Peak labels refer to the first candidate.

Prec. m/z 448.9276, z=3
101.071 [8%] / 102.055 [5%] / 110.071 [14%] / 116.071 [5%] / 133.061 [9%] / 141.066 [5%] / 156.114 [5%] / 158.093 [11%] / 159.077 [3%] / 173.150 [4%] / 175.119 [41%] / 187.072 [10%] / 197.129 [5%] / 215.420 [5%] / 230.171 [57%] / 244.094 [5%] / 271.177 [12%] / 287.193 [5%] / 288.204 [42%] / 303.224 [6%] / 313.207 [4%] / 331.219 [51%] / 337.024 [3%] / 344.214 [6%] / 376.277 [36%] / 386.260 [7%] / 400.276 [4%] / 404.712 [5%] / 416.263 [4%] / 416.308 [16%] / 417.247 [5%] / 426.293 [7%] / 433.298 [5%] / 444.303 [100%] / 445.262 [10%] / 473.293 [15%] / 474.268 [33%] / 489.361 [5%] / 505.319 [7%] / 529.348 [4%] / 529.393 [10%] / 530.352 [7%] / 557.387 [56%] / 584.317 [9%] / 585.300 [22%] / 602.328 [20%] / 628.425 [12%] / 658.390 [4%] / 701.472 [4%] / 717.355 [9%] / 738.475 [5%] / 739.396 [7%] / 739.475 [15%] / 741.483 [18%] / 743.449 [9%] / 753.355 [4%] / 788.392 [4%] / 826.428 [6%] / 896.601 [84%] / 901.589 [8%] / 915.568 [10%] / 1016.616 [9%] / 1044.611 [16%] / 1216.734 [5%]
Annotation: 175.12 is y1 +R | 288.20 is y2 +I | 417.25 is y3 +E | 474.27 is y4 +G | 602.33 is y5 +Q | 717.36 is y6 +D | 788.39 is y7 +A | 331.22 is b1 +[TMT6plex]-T | 444.30 is b2 +L | 557.39 is b3 +L | 628.43 is b4 +A | 743.45 is b5 +D | 158.09 is y1-NH3 | 271.18 is y2-NH3 | 584.32 is y5-H2O | 585.30 is y5-NH3 | 426.29 is b2-H2O | 303.22 is a1 | 416.31 is a2 | 529.39 is a3 | 159.08 is internal AD-CO | 187.07 is internal AD | 244.09 is internal DQ | 101.07 is Imm-Q | 102.06 is Imm-E | 230.17 is cleaved tag
Best hit: [TMT6plex]-TLLADQGEIR
Chance of being right: 99%
Modified residues: a TMT 6/10/11-plex tag on the N-terminus
Formula: C55[13C]4H102N15[15N]O19
Share of listed intensity explained: 60%
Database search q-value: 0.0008
Organism: Homo sapiens

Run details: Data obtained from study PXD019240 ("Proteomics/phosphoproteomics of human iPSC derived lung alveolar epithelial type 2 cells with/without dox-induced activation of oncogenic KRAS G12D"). The sample analysed here came from Homo sapiens. Experimental condition: strain: iPSC line with NKX2-1 GFP and SFTPC tdTomato reporters; material: iPSC-derived alveolar epithelial type 2 cells; genotype: doxycycline-inducible KRAS G12D in AAVS1; extract: whole proteome; tmt mix: doxycycline vs vehicle. Cleaved with trypsin. Mass spectrometer: Q Exactive HF-X. Fragment m/z values are singly charged equivalents where a charge could be assigned, and as recorded otherwise.